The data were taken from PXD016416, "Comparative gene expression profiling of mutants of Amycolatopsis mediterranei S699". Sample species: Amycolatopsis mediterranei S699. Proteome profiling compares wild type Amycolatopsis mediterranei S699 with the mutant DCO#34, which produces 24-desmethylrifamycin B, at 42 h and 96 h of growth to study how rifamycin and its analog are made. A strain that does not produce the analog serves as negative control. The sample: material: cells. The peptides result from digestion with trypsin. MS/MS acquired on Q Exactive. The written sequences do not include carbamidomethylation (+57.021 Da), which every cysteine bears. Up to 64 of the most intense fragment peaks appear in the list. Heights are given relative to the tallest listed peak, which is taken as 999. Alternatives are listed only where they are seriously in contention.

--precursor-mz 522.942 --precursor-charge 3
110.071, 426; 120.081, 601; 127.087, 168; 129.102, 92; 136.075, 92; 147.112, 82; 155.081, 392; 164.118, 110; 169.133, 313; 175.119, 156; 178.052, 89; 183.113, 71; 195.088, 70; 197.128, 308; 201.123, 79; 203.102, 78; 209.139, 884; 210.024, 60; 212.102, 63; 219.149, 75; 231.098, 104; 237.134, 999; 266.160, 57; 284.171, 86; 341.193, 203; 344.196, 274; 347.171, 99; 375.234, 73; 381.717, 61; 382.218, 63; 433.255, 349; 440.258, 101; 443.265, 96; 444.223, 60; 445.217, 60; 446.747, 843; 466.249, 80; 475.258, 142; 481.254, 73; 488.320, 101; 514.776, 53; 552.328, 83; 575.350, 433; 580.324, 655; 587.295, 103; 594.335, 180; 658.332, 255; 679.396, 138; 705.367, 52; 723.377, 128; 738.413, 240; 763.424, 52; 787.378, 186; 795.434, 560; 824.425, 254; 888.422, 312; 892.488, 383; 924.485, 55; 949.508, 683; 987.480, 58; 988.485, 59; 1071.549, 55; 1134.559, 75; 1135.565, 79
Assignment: HVPVFVTEAM[Oxidation]VGHK
Posterior probability: 0.99
Modified residues: oxidation on M10; Chemical formula: C71H111N19O19S; Matched intensity: 59%; Bonds covered: 11 of 13; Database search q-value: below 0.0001; Source protein: Small ribosomal subunit protein uS19 (rpsS, A0A9R0NRB4); Location: 57-70; Organism: Amycolatopsis mediterranei; Neutral mass: 1565.804 Da
Annotated peaks:
- 147.11: y_1
- 284.17: y_2
- 341.19: y_3
- 440.26: y_4
- 587.30: y_5
- 658.33: y_6
- 787.38: y_7
- 888.42: y_8
- 1134.56: y_10
- 237.13: b_2
- 433.26: b_4
- 580.32: b_5
- 679.40: b_6
- 129.10: y_1-H2O
- 266.16: y_2-H2O
- 594.34: y_6-CH4SO
- 723.38: y_7-CH4SO
- 824.43: y_8-CH4SO
- 381.72: b_7-H2O++
- 209.14: a_2
- 552.33: a_5
- 169.13: int(VP-CO)
- 183.11: int(VT-H2O)
- 195.09: int(GH)
- 197.13: int(VP)
- 201.12: int(VT)
- 203.10: int(TE-CO)
- 231.10: int(TE)
- 344.20: int(PVF)
- 443.27: int(VPVF)
- 110.07: immonium H
- 120.08: immonium F
- 1135.57: y_10 isotope